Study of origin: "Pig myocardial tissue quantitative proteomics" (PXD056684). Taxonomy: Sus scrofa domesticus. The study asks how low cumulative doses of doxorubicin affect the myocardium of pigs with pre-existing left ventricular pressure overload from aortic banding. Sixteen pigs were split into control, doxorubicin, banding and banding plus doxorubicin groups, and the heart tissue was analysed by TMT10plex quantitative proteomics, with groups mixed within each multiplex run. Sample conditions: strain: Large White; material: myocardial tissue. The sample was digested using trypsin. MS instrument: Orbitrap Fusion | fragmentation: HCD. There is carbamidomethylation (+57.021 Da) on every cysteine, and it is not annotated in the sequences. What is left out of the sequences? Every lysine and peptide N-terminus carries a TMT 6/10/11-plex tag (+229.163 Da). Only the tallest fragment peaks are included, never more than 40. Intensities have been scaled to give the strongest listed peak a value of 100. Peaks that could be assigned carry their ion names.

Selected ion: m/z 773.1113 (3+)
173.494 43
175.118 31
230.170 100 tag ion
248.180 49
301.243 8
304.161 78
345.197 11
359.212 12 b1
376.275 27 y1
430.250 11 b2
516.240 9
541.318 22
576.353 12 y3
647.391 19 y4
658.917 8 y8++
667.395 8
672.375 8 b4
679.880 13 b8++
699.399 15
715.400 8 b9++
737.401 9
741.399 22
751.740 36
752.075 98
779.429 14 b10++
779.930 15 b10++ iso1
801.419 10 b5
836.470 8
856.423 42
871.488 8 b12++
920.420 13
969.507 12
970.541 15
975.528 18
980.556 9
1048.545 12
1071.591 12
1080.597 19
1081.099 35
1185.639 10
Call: EALEEAEKAQIAAEK, 0.99
Precursor error: -1.1 ppm
Matched intensity: 29%
Bonds covered: 11 of 14
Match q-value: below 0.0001
Neutral mass: 2316.312 Da
Order not fixed by the main ion series: L3-E4, A6-E7, A13-E14
Further peaks fit a co-eluting peptide: M[Oxidation]LDAEDIVNTPKPDER (3+, m/z 773.07): y1 at 175.118, y2 at 304.161, y4 at 516.240, b6 at 920.420, y7 at 1071.591, y8 at 1185.639